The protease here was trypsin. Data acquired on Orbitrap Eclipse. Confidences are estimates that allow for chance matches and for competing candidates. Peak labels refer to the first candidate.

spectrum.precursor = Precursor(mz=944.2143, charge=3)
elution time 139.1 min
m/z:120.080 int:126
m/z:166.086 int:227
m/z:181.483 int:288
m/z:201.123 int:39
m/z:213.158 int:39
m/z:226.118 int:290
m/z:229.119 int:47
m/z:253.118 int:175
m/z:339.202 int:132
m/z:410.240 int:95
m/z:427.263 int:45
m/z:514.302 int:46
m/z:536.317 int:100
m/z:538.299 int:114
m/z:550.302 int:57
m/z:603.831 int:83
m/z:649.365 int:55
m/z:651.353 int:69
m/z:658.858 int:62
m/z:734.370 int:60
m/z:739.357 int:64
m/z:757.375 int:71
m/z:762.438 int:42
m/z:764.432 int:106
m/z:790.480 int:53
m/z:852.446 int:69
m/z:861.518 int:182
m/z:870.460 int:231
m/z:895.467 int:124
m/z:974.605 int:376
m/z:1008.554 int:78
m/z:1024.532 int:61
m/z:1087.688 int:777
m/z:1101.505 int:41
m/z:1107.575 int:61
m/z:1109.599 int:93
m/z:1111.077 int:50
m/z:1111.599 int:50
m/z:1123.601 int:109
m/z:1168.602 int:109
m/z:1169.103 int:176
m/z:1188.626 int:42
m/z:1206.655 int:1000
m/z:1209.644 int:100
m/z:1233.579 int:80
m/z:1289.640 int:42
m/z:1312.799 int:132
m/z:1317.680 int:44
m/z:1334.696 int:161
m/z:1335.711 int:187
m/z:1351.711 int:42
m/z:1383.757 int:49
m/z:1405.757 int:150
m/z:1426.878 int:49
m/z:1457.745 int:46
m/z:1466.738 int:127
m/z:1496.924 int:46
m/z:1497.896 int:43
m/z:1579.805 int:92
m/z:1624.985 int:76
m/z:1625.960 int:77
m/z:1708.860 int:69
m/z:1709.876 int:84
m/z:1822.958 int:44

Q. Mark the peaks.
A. 1206.655 y10, 1087.688 b10, 974.605 b9, 226.118 int. PQ, 1335.711 y11 isotope, 861.518 b8, 1334.696 y11, 1405.757 y12, 1312.799 b12, 339.202 int. LPQ, 120.080 imm. F, 895.467 y7, 538.299 int. PQLAQ, 764.432 y6, 536.317 y4, 410.240 int. PQLA, 1109.599 y9, 603.831 y10^2, 1008.554 y8, 1624.985 b15, 651.353 y5, 658.858 y11-18^2, 790.480 b7, 229.119 int. ID, 1496.924 b14, 1317.680 y11-17, 1188.626 y10-18, 201.123 int. ID-28, 213.158 b2

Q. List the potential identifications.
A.
1. VLLIVHDAILPQLAQPTLMIDFLTR, probability 0.99

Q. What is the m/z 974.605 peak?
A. m/z 974.605 is identified as b9, representing the first 9 residues (VLLIVHDAI), charge 1+.

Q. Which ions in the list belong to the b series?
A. b2, b7, b8, b9, b10, b12, b14 and b15.

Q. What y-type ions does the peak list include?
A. y4, y5, y6, y7, y8, y9, y10, y11 and y12.